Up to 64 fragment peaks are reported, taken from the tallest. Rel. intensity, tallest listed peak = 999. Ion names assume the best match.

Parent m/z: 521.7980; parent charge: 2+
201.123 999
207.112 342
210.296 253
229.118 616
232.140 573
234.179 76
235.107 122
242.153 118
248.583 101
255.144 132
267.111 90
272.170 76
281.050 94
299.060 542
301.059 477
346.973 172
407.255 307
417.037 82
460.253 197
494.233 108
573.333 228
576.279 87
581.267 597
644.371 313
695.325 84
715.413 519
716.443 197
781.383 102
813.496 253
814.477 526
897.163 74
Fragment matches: 272.170: y2 +PR; 460.253: y4 +ST; 573.333: y5 +L; 644.371: y6 +A; 715.413: y7 +A; 814.477: y8 +V; 229.118: b2 +VE; 255.144: y2-NH3; 201.123: a2
First choice: VEVAALSTPR
Posterior probability: 99%
Formula: C45H79N13O15
Precursor mass error: -0.4 ppm
Bonds covered: 6 of 9
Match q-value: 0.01
Stretches of unproven order: V1-E2, S7-T8, P9-R10

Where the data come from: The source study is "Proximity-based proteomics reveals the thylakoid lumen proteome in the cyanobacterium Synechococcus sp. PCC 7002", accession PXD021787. The study covers Synechococcus sp. and Picosynechococcus sp. PCC 7002. APEX2 proximity labelling was used to map the thylakoid lumen proteome of the cyanobacterium Synechococcus sp. PCC 7002. Biotinylated proteins from cells expressing lumen-targeted PsbU-APEX2 were compared with those from cells expressing cytoplasmic GFP-APEX2 (two independent samples each) by label-free proteomics. Experimental condition: strain: PCC 7002; material: cells; medium: A+ medium, 37 °C, continuous light; treatment: biotin-phenol 2.5 mM 30 min then H2O2 10 mM 1 min (APEX2 labelling); extract: streptavidin enrichment of biotinylated proteins, on-bead trypsin digest. Digestion: trypsin. Instrument = Q Exactive HF-X. Peaks come from MaxQuant's processed lists, in which most multiply charged fragments are given as 1+.